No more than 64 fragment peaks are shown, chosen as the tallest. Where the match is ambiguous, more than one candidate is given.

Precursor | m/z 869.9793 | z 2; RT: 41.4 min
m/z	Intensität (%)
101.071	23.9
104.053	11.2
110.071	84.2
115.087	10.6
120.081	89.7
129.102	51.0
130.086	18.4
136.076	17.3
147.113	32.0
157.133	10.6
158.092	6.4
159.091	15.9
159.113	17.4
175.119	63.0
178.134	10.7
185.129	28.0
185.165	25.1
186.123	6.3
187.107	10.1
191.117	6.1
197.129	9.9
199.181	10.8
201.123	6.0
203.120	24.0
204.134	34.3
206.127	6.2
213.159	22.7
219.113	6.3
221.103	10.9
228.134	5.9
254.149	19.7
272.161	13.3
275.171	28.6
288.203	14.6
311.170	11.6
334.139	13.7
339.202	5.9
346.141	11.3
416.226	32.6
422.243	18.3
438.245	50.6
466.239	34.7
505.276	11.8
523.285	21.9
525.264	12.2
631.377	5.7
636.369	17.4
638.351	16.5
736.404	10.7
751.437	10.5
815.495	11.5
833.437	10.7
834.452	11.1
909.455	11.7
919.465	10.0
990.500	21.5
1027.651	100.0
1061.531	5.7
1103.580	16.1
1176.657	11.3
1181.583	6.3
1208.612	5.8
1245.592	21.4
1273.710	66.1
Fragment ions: 147.113 -> y1, 204.134 -> y2, 275.171 -> y3, 422.243 -> y4, 523.285 -> y5, 636.369 -> y6, 1176.657 -> y12, 1273.710 -> y13, 201.123 -> b2, 466.239 -> b4, 919.465 -> b9, 990.500 -> b10, 1103.580 -> b11, 129.102 -> y1-H2O, 130.086 -> y1-NH3, 186.123 -> y2-H2O, 187.107 -> y2-NH3, 505.276 -> y5-H2O, 311.170 -> b3-H2O, 438.245 -> a4, 157.133 -> internal-LA-CO, 185.129 -> internal-LA, 191.117 -> internal-FA-CO, 219.113 -> internal-FA, 525.264 -> internal-PGGELA, 101.071 -> immonium Q, 110.071 -> immonium H, 120.081 -> immonium F
Shortlist:
  LSQHPGGELAILTFAGK (firm, 99%)
Modifications: none; Formula: C79H127N21O23; Theoretical neutral mass: 1737.9414 Da; Precursor mass error: +1.5 ppm; Backbone bonds with an ion: 11 of 16; Cleavage: one end was not made by the enzyme; Stretches of unproven order: L1-S2, Q3-H4, G6-L9

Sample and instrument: Sample species: Prorocentrum donghaiense. Conditions of this sample: material: cells (field phytoplankton); setting: coastal sea, dinoflagellate bloom area; extract: tryptic peptides, high-pH reversed-phase fraction. For digestion, trypsin was used. Acquisition details: instrument Q Exactive HF, fragmentation HCD.